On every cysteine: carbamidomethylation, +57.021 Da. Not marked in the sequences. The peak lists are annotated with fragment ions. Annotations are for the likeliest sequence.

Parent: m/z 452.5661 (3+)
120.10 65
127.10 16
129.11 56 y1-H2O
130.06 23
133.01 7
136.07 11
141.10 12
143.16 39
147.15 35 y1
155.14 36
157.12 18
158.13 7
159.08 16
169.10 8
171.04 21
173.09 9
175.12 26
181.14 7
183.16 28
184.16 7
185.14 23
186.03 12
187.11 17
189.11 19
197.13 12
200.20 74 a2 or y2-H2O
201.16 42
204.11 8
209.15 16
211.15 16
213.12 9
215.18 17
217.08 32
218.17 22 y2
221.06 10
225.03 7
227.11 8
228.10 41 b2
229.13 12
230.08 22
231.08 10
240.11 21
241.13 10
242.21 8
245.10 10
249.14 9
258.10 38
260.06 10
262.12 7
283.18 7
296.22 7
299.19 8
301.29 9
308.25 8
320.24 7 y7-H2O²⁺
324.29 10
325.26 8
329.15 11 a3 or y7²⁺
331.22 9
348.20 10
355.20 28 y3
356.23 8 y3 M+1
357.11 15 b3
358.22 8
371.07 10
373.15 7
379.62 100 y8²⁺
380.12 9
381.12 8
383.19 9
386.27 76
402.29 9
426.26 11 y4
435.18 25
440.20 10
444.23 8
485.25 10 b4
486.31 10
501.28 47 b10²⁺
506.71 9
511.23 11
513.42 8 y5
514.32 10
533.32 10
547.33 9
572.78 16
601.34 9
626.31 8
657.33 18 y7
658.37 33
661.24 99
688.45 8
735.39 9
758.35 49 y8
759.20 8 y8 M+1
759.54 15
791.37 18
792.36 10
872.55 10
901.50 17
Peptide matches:
#1 NLEQLTGSSAHAK - 0.99
Calculated monoisotopic mass: 1354.6841 Da | Mass error: -5.6 ppm | Explained intensity: 29% | Bond coverage: 10 of 12 | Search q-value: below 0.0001 | Measured neutral mass: 1354.676 Da

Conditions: Material from Prymnesium parvum was analysed. Sample conditions: strain: 12B1; material: lyophilized cell pellet; extract: tryptic peptides (urea/SDS lysate). Enzyme: trypsin. Instrument: Orbitrap Fusion, HCD. Expect fragment mass errors of up to 0.5 m/z.